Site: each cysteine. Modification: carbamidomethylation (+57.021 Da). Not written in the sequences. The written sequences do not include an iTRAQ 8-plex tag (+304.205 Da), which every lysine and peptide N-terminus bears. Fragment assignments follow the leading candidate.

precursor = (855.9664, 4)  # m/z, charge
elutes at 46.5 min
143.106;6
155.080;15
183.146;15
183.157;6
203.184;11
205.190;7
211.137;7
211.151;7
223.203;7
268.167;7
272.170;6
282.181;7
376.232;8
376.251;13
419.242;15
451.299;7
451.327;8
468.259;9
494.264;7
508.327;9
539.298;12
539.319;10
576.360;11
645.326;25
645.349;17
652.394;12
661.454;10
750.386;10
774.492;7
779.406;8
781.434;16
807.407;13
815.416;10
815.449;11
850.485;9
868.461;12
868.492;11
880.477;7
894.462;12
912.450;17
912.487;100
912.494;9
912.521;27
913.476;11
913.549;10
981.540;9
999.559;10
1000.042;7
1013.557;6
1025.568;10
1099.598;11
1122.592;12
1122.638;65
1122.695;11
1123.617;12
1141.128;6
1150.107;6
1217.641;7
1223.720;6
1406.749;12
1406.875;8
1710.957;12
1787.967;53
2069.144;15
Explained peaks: y2 +PR (272.170), y3 +F (419.242), y5 +PE (645.326), y7 +GL (815.449), y8 +P (912.494), y9 +I (1025.568), y10 +P (1122.638), b1 +A (376.251), b2 +Y (539.319), b3 +L (652.394), b4 +E (781.434), b5 +S (868.461), b6 +L (981.540), b14 (1787.967), b16++ +PL (999.559), b17 +A (2069.144), b18++ +E (1099.598), b19++ +T (1150.107), y13-NH3 (1406.749), b19-H2O++ (1141.128), int(LGP) (268.167), int(PLA) (282.181), int(PGLPE) (494.264)
Putative peptide: AYLESLGPSRPSPQPLAETPIPGLPEFPR
Match confidence: near certain
Other contenders: -
Molecular formula: C150[13C]7H246N39[15N]O45; Calculated monoisotopic mass: 3419.8396 Da; Precursor error: -0.9 ppm; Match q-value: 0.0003; Protein: Tensin 1 (TNS1, A0ABI7Y9K7); Residues: 823-851; Taxon: Felis catus; Order not shown by the fragments: G7-Q14, P15-L16, G23-L24, P25-E26, P28-R29

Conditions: The sample originates from Felis catus. Sample details: time: 7 days post-infection. The digest was prepared with trypsin. Which instrument? TripleTOF 5600.